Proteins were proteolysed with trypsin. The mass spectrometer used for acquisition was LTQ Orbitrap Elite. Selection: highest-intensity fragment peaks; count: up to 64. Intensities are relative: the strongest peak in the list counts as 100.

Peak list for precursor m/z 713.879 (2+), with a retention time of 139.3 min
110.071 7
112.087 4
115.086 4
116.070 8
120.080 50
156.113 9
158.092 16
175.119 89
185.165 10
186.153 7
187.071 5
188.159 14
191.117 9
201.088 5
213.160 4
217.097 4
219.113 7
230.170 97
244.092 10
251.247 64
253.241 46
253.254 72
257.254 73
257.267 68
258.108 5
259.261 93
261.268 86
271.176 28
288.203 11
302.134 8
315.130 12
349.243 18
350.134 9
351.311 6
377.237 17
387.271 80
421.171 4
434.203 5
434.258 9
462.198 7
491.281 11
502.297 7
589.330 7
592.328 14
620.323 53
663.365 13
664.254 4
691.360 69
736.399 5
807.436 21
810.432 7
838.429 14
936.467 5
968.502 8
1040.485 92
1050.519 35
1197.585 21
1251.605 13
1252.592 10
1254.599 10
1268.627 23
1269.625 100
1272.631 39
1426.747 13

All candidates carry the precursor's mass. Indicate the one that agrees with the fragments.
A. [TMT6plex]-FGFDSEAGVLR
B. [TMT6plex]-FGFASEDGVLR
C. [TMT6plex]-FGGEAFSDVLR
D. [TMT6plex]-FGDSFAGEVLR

C: [TMT6plex]-FGGEAFSDVLR. Matched b and y ions by option: 7 for A, 7 for B, 15 for C and 7 for D.

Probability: 0.99
Matched peaks:
immonium R-17: 112.087
immonium F: 120.080
y1-17: 158.092
y1: 175.119
cleaved tag: 230.170
internal GGE: 244.092
internal GEA: 258.108
y2-17: 271.176
y2: 288.203
internal SDV: 302.134
internal GGEA: 315.130
a1: 349.243
internal FSD: 350.134
b1: 377.237
y3: 387.271
internal AFSD: 421.171
b2: 434.258
b3: 491.281
y4: 502.297
y5: 589.330
a4: 592.328
b4: 620.323
a5: 663.365
b5: 691.360
y6: 736.399
y7: 807.436
a6: 810.432
b6: 838.429
b8: 1040.485
y10: 1050.519
prec: 1426.747